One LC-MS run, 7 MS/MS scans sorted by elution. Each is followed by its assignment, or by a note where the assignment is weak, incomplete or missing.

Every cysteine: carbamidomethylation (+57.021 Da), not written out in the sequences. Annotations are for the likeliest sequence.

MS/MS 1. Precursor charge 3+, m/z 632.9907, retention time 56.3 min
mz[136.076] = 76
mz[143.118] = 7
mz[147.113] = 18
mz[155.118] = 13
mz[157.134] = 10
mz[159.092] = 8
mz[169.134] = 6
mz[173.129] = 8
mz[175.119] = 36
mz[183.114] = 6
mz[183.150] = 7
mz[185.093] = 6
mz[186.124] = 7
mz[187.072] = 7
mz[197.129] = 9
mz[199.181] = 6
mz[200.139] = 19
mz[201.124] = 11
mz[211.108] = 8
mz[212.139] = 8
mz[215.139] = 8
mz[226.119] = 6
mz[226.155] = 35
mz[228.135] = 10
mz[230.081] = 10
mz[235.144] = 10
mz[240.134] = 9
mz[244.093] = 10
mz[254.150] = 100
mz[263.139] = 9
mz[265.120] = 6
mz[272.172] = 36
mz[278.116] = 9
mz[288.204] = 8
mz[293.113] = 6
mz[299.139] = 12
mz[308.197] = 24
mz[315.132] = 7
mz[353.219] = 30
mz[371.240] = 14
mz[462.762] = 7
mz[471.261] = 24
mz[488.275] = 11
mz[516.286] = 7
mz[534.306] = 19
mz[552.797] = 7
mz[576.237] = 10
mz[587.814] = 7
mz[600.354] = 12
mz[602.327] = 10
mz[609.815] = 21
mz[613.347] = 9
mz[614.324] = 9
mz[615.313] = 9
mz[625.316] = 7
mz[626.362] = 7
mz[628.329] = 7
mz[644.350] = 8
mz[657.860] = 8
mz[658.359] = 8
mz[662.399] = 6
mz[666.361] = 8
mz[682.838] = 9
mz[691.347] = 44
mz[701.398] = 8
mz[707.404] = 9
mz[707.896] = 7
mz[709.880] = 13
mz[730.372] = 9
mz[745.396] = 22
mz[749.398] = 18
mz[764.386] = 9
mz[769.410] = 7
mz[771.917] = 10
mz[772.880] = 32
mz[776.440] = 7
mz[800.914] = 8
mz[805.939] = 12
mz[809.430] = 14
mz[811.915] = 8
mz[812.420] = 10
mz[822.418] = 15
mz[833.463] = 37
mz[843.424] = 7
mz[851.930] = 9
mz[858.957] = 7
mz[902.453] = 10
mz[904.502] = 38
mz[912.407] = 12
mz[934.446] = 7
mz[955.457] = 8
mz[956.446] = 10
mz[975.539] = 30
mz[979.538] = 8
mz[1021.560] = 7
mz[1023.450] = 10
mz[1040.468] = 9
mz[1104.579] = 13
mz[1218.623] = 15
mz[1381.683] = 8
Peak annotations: b2 254.150, imm Y 136.076, y12++ 691.347, y8 904.502, y7 833.463, y2 272.172, y1 175.119, a2 226.155, y13++ 772.880, b3 353.219, y9 975.539, y11++ 609.815, y4 534.306, y14++ 822.418, y11 1218.623, y3 371.240, y10 1104.579, y9++ 488.275, internal-NE 244.093, internal-VY-CO 235.144, internal-VP 197.129, y12-NH3++ 682.838, internal-VY 263.139, internal-YN 278.116, y12 1381.683, b4 516.286, y10++ 552.797, y3++ 186.124, internal-NEA 315.132, y6 776.440, internal-VP-CO 169.134, y5 662.399
Leading candidate: [Delta:H(2)C(2)]-INVYYNEAAGNKYVPR
How sure: probable
Lower-ranked matches: none in contention

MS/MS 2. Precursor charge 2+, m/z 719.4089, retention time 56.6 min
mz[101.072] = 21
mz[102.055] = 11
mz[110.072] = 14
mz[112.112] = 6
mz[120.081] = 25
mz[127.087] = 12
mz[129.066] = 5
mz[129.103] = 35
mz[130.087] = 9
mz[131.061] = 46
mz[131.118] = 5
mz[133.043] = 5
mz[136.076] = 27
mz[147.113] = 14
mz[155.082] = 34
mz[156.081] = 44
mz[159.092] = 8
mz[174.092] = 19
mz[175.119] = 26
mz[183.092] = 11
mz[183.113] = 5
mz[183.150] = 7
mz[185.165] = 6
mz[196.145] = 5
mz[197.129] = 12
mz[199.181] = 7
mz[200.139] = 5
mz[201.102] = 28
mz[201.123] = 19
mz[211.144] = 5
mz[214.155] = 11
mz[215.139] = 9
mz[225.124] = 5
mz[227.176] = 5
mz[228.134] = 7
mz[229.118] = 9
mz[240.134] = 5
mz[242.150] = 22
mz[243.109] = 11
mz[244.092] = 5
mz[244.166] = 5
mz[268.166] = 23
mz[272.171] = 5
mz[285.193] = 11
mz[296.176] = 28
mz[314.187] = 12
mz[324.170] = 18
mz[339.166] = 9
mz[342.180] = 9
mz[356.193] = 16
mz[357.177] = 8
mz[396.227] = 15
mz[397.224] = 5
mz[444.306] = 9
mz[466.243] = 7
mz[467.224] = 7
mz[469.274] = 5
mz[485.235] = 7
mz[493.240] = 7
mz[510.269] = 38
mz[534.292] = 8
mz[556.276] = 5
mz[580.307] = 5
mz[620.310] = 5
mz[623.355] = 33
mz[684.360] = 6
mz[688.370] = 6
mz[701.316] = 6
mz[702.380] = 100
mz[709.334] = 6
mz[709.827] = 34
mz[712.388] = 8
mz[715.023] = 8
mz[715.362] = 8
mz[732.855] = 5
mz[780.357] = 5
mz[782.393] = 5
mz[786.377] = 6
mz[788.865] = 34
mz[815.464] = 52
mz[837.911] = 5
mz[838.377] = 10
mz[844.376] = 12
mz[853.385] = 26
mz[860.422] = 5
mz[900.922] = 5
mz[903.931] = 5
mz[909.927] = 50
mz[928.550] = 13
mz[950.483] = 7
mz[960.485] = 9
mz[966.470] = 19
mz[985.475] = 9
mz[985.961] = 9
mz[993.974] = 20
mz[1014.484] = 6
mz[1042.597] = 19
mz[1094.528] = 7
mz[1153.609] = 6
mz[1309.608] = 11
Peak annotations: y8 702.380, y9 815.464, b5 510.269, y1-H2O 129.103, b2 155.082, b6 623.355, b3 268.166, imm Q 101.072, y11 1042.597, y2-NH3 201.123, internal-LQN 356.193, b4 396.227, y1 147.113, y10 928.550, a2 127.087, y1-NH3 130.087, internal-PAST 357.177, y6 534.292, b5-NH3 493.240, internal-PASTGA 485.235, y12-NH3 1153.609, y8-H2O 684.360, y2-H2O 200.139
Leading candidate: [Delta:H(2)C(2)]-GALQNIIPASTGAAK
How sure: probable
Lower-ranked matches: none in contention

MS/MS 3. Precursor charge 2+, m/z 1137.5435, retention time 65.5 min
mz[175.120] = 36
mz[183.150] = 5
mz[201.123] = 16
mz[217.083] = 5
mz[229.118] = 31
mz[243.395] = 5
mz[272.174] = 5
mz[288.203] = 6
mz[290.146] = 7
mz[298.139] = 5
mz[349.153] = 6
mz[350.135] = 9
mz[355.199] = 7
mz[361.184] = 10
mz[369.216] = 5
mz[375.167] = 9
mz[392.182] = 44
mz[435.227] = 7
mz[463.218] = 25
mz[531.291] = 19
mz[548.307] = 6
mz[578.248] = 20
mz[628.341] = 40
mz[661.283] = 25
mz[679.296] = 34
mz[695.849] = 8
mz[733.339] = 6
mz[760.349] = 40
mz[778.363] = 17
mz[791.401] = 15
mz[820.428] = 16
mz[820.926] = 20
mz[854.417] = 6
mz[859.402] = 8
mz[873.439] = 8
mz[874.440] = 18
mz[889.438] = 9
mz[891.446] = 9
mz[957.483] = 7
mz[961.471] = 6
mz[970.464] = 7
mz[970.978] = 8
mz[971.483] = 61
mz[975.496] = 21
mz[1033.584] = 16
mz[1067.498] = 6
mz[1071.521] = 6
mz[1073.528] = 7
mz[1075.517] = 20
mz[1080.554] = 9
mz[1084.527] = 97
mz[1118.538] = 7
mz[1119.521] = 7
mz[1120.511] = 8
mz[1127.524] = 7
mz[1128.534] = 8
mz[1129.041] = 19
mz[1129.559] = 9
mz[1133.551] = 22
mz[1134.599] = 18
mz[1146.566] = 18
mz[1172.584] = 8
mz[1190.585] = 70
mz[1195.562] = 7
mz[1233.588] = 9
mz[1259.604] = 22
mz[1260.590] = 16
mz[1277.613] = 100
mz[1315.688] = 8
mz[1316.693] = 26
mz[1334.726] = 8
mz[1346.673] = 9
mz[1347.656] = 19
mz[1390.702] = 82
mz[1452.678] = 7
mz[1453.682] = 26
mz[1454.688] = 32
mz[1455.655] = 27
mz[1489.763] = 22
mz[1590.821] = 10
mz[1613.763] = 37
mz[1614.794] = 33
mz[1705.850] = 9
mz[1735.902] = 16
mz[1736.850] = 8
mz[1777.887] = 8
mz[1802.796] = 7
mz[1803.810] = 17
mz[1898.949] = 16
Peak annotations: b3 392.182, b7-H2O 760.349, y1 175.120, b6 679.296, b2 229.118, b6-H2O 661.283, b4 463.218, b5 578.248, parent-H2O++ isotope 1129.041, b7 778.363, a2 201.123, y3 361.184, b8 891.446, internal-YAN[Deamidated] 350.135, parent-H2O++ 1128.534, b8-H2O 873.439, y2 290.146, a4 435.227, y20-NH3++ 1071.521
Leading candidate: DLYAN[Deamidated]TVLSGGTTMYPDIADR
How sure: probable
Lower-ranked matches: none in contention
Elemental formula: C98H152N24O36S

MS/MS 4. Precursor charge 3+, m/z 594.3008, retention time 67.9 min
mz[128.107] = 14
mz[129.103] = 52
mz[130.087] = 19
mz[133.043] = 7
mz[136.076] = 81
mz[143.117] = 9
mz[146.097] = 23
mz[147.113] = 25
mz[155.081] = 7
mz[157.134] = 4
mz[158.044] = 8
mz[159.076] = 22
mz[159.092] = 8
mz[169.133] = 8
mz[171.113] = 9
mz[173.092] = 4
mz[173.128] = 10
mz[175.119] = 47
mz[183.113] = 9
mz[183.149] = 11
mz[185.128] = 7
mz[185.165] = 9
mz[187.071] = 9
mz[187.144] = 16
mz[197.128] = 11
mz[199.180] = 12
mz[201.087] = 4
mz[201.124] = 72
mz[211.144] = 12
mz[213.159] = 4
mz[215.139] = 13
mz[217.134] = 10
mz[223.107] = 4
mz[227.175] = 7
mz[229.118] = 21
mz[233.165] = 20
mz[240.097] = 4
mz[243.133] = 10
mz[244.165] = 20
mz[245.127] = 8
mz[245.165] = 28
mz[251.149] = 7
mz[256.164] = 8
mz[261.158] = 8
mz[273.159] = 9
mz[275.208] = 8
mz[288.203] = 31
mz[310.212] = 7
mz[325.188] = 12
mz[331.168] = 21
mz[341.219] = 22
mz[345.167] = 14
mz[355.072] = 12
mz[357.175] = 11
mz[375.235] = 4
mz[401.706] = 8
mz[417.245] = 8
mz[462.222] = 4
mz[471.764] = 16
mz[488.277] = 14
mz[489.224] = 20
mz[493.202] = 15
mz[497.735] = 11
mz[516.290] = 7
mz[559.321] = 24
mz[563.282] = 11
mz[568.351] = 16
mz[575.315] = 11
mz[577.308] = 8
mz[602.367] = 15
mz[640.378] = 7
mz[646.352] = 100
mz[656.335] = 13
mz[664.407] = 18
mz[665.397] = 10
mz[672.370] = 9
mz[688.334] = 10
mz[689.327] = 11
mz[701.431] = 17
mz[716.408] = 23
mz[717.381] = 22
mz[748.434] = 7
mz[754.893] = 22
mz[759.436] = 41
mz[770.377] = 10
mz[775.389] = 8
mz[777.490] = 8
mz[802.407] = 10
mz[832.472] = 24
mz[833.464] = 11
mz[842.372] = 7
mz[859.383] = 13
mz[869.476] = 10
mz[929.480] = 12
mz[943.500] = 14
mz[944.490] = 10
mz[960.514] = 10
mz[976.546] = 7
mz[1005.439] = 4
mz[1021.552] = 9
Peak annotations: y6 646.352, imm Y 136.076, y1 175.119, y7 759.436, y2 288.203, a2 245.165, y5 559.321, y4 488.277, b8 859.383, b6 688.334, b2 273.159, y3 417.245, b8-NH3 842.372, b4 516.290, b9-NH3 1005.439
Leading candidate: [Delta:H(2)C(2)]-VFDKDGNGYISAAELR
How sure: probable
Lower-ranked matches: none in contention

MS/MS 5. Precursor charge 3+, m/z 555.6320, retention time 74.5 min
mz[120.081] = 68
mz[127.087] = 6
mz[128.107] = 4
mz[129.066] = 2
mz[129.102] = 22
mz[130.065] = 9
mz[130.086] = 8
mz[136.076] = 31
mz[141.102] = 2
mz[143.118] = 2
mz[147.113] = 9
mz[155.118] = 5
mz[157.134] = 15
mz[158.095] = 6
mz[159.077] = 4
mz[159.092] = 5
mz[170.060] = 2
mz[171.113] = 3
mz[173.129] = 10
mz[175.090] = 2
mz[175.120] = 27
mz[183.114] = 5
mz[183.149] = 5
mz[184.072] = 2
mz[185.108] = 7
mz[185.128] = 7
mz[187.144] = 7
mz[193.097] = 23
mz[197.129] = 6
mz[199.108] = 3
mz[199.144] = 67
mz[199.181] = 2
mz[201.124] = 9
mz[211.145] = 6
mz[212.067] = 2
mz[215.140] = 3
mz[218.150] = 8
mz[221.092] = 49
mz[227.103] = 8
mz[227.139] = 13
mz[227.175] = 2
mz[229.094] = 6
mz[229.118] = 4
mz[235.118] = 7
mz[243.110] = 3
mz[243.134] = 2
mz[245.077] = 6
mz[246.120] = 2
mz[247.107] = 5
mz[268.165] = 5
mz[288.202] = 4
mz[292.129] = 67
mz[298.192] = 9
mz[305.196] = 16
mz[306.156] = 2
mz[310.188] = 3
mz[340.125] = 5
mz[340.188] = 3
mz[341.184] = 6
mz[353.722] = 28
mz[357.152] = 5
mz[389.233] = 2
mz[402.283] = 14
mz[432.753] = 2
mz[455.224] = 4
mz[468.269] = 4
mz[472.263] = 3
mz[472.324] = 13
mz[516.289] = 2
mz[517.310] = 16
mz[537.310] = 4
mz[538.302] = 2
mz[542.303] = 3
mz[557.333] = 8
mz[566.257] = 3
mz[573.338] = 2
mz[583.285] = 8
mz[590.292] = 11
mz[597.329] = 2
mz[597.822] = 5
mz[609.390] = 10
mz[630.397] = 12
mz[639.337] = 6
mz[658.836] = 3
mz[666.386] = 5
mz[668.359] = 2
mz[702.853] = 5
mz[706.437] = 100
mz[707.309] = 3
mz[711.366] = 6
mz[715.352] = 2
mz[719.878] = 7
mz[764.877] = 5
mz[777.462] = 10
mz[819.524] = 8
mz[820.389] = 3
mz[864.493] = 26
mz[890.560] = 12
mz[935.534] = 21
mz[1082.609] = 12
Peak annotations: imm F 120.081, a2 199.144, y1 175.120, y7 864.493, y8 935.534, y4 517.310, y3 402.283, b2 227.139, y9 1082.609, y5 630.397, y6 777.462, b5 583.285, y12++ 719.878, y12-NH3++ 711.366, y1-NH3 158.095, b3 341.184, internal-NNQ 357.152, y8++ 468.269, b4 455.224, b5-NH3 566.257, y10-NH3++ 597.329, y7++ 432.753, y6++ 389.233
Leading candidate: [Delta:H(2)C(2)]-SLNNQFASFIDKVR
How sure: likely
Lower-ranked matches: none in contention

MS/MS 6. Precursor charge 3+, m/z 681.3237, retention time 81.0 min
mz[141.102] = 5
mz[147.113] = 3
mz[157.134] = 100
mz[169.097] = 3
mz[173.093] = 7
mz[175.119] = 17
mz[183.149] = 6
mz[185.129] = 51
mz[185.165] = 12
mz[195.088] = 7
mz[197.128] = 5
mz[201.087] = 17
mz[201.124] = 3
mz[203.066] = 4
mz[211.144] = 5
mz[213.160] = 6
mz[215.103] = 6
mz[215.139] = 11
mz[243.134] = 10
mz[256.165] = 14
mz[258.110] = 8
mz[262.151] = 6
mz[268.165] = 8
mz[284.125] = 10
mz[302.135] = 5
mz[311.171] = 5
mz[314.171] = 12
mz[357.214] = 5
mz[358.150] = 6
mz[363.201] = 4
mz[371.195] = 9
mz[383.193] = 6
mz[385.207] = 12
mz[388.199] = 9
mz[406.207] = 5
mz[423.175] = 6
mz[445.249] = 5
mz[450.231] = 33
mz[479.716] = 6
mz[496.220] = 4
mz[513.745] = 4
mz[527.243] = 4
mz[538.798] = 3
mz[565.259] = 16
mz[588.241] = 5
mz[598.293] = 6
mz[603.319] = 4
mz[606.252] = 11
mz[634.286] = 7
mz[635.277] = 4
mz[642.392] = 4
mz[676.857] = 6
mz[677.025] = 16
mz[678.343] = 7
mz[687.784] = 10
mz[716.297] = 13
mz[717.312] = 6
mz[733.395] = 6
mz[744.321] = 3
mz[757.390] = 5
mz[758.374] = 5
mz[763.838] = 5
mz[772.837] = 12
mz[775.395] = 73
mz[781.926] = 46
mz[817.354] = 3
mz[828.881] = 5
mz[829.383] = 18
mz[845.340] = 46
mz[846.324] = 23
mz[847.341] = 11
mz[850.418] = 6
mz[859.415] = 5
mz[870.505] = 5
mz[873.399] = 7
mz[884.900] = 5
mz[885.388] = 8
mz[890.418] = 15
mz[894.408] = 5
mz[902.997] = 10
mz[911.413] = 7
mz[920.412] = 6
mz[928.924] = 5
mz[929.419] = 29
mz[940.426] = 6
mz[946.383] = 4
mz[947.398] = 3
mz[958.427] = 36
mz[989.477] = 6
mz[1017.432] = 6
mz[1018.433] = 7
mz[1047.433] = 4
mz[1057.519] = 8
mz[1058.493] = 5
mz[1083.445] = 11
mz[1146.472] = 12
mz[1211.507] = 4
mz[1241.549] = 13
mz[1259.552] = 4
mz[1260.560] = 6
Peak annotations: b8 845.340, b9 958.427, y1 175.119, b7 716.297, b2 195.088, b3 358.150, b8++ 423.175, b9++ 479.716, b5 588.241, a8 817.354
Leading candidate: GHYTEGAELMESVM[Oxidation]DVVR with an M+3 precursor
How sure: unlikely
Lower-ranked matches: GHYTEGAELM[Oxidation]ESVMDVVR with an M+3 precursor - unlikely
These differ only in where the modification sits.

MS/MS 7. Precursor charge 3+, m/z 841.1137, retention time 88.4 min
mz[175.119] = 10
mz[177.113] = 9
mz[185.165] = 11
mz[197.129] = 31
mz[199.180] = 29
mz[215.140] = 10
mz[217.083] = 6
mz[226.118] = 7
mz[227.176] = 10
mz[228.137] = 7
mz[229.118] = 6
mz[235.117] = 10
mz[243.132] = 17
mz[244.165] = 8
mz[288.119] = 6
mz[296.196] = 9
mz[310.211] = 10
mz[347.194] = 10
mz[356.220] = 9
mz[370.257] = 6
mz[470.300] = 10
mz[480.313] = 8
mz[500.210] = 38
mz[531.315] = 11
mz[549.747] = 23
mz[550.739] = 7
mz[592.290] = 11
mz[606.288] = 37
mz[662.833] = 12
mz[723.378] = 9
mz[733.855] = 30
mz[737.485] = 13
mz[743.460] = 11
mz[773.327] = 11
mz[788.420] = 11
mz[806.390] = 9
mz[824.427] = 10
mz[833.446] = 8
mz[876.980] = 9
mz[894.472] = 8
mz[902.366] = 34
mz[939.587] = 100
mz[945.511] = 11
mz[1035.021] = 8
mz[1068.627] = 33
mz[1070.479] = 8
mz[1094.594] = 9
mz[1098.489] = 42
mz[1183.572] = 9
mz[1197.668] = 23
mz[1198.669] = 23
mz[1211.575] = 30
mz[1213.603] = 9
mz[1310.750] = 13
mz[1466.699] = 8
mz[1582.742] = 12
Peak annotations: y9 939.587, b9 1098.489, b8++ 500.210, b10++ 606.288, b7 902.366, y10 1068.627, internal-PV 197.129, b10 1211.575, internal-LL-CO 199.180, b9++ 549.747, y11 isotope 1198.669, y11 1197.668, internal-LE 243.132, y12 1310.750, b11++ 662.833, b13 1582.742, b6 773.327, y5 531.315, y7 743.460, internal-LL 227.176, y9++ 470.300, y3 347.194, internal-PVL 310.211, internal-LE-CO 215.140, internal-LLE 356.220, a10 1183.572, internal-PVV 296.196
Leading candidate: AW[Dioxidation]RDPDEPVLLEEPVVLALAEK
How sure: likely
Lower-ranked matches: none in contention

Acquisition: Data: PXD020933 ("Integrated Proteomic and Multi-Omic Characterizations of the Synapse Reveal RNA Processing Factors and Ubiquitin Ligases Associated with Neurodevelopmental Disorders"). Species in the dataset: Homo sapiens and Mus musculus. Sample conditions: strain: hiPSC-derived induced neurons; material: induced neurons; time: 3 weeks; extract: postsynaptic density fraction. Protein digestion was performed with trypsin. The spectra come from Q Exactive, and fragmentation was by HCD.